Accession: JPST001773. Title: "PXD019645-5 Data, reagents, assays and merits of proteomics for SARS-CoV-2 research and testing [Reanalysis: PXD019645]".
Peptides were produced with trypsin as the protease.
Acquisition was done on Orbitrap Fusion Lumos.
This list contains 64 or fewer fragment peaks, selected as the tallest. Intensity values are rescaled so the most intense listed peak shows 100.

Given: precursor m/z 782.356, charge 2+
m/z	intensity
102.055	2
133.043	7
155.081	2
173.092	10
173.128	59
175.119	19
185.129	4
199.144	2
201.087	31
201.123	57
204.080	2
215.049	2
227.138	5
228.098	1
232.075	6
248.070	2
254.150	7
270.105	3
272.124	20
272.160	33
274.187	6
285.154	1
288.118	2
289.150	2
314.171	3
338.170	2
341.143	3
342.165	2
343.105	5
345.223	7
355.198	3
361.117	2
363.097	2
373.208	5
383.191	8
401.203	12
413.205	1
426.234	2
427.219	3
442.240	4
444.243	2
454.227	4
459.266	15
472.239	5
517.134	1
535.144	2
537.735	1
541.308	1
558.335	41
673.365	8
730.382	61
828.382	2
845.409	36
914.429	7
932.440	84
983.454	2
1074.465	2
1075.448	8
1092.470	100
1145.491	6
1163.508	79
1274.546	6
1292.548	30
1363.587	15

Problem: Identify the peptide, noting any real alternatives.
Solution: SLAEAC[Carbamidomethyl]SDGDVNAVR
Reliability: near certain, 99%
Next best: none in contention

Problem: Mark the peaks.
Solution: 175.119 [y(1)], 274.187 [y(2)], 345.223 [y(3)], 459.266 [y(4)], 558.335 [y(5)], 673.365 [y(6)], 730.382 [y(7)], 845.409 [y(8)], 932.440 [y(9)], 1092.470 [y(10)], 1163.508 [y(11)], 1292.548 [y(12)], 1363.587 [y(13)], 201.123 [b(2)], 272.160 [b(3)], 401.203 [b(4)], 472.239 [b(5)], 442.240 [y(4)-17], 541.308 [y(5)-17], 828.382 [y(8)-17], 914.429 [y(9)-18], 1074.465 [y(10)-18], 1075.448 [y(10)-17], 537.735 [y(10)-18^2], 1145.491 [y(11)-18], 1274.546 [y(12)-18], 254.150 [b(3)-18], 383.191 [b(4)-18], 454.227 [b(5)-18], 173.128 [a(2)], 373.208 [a(4)], 444.243 [a(5)], 173.092 [AE-28 internal], 185.129 [LA internal], 201.087 [AE internal], 204.080 [AC[Carbamidomethyl]-28 internal], 232.075 [AC[Carbamidomethyl] internal], 248.070 [C[Carbamidomethyl]S internal], 272.124 [AEA internal], 285.154 [VNA internal], 314.171 [LAE internal], 343.105 [EAC[Carbamidomethyl]-18 internal], 361.117 [EAC[Carbamidomethyl] internal], 363.097 [C[Carbamidomethyl]SD internal], 102.055 [immonium E], 133.043 [immonium C(cam)]

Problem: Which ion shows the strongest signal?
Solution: The signal at m/z 1092.470 corresponds to y(10), namely the last 10 residues (CSDGDVNAVR), charge 1+.

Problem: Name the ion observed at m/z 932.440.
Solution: For m/z 932.440, the assignment is y(9): the last 9 residues (SDGDVNAVR), charge 1+.

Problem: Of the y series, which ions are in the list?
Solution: y1, y2, y3, y4, y5, y6, y7, y8, y9, y10, y11, y12 and y13.